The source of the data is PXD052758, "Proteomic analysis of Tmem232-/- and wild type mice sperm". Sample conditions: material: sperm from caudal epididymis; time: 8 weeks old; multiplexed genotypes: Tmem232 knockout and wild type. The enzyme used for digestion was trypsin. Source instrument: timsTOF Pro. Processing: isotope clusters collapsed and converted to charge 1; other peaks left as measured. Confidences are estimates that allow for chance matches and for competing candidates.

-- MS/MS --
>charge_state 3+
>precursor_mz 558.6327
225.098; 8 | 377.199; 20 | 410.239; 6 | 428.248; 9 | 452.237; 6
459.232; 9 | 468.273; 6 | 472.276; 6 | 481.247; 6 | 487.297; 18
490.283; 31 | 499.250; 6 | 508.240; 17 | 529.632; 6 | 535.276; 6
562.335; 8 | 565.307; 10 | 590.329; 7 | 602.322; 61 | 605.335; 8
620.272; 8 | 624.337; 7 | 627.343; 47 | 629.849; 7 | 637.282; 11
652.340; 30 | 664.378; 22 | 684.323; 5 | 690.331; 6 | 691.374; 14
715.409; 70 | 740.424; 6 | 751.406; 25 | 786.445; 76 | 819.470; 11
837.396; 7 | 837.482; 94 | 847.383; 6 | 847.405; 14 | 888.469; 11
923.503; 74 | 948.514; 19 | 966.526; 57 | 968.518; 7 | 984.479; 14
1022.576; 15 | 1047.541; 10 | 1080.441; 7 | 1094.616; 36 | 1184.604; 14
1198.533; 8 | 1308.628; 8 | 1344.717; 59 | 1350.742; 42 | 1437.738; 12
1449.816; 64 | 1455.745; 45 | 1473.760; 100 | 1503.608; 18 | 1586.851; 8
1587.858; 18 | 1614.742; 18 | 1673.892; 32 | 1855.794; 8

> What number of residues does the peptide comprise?
A total of 14 residues.

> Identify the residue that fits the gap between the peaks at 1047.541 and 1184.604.
Spacing 137.063 -> histidine (H), residue mass 137.059.

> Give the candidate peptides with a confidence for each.
SLESYKEPLHITEK
How sure: almost certain, 99%

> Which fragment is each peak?
y3 = 377.20 | y7-H2O^2+ = 410.24 | y4-H2O = 472.28 | y4 = 490.28 | internal ESYK = 508.24 | internal PLHIT = 562.34 | y5 = 627.34 | internal PLHITE = 691.37 | y6 = 740.42 | y7-H2O = 819.47 | b7 = 837.40 | y7 = 837.48 | y8-H2O = 948.51 | y8 = 966.53 | b9 = 1047.54 | y9 = 1094.62 | b10 = 1184.60 | y11 = 1344.72 | y12-H2O = 1455.75 | y12 = 1473.76 | y13 = 1586.85

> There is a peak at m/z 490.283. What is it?
m/z 490.283 = y4; the last 4 residues (ITEK), charge 1+.